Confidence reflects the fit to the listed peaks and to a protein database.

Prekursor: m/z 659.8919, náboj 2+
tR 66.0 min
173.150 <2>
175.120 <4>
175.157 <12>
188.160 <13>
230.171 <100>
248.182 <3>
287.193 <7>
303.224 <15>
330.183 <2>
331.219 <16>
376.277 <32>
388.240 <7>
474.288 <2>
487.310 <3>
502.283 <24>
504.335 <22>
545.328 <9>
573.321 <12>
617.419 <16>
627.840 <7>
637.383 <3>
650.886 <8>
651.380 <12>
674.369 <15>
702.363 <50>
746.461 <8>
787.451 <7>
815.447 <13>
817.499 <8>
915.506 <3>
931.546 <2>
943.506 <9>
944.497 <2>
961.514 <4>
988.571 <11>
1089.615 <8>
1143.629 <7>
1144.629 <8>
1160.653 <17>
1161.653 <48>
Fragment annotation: y1 +K[TMT6plex] 376.277, y2 +Q 504.335, y3 +I 617.419, y4 +E 746.461, y5 +A 817.499, y6 +N 931.546, y7 +G 988.571, b1 +[TMT6plex]-T 331.219, b2 +G 388.240, b3 +N 502.283, b4 +A 573.321, b5 +E 702.363, b6 +I 815.447, b7 +Q 943.506, y2-NH3 487.310, a1 303.224, a3 474.288, a4 545.328, a5 674.369, a6 787.451, a7 915.506, parent-H2O++ 650.886, parent-NH3++ 651.380, cleaved tag 230.171
Call: [TMT6plex]-TGNAEIQK[TMT6plex]
ID confidence: 0.99
Not ruled out: nothing close
Modifications: a TMT 6/10/11-plex tag on the N-terminus and a TMT 6/10/11-plex tag on K8; Elemental formula: C51[13C]8H101N13[15N]2O18; Monoisotopic mass: 1317.7658 Da; Error: +2.6 ppm; Explained intensity: 73%; Bond coverage: 7 of 7; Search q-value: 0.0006; Order taken from the database: none

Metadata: Enzyme used for proteolysis: trypsin. Analysis was carried out on Q Exactive HF.